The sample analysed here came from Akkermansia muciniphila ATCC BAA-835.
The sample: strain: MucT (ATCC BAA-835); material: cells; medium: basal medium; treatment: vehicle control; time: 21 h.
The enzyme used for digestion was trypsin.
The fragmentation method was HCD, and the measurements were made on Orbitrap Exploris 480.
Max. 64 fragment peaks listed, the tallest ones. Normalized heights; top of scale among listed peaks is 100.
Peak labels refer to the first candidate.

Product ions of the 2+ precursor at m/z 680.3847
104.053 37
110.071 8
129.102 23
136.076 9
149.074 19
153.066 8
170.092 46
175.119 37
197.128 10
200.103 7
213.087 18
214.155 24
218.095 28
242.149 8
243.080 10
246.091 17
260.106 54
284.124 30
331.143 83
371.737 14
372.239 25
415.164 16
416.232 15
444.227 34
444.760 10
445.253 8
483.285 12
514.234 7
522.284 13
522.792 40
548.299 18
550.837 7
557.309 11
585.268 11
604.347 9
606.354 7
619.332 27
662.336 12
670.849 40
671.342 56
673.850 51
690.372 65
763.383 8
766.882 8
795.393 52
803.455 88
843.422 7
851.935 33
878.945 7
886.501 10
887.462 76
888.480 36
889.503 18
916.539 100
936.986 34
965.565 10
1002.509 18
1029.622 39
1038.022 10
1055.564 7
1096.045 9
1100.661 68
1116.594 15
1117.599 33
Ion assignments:
175.119,y1
548.299,y5
619.332,y6
690.372,y7
803.455,y8
916.539,y9
1029.622,y10
1100.661,y11
550.837,y11(2+)
260.106,b2
331.143,b3
444.227,b4
557.309,b5
606.354,y12-17(2+)
243.080,b2-17
416.232,a4
200.103,internal-QA
246.091,internal-GMG
104.053,immonium M
Best match: MQAIILAAGMGKR, 99%
Mods: none
Molecular formula: C58H106N18O15S2
Calculated monoisotopic mass: 1358.7526 Da
Error: +1.6 ppm
Bond coverage: 8 of 12
Taxon: Akkermansia muciniphila
Residues the ladder does not order: M1-Q2, G9-K12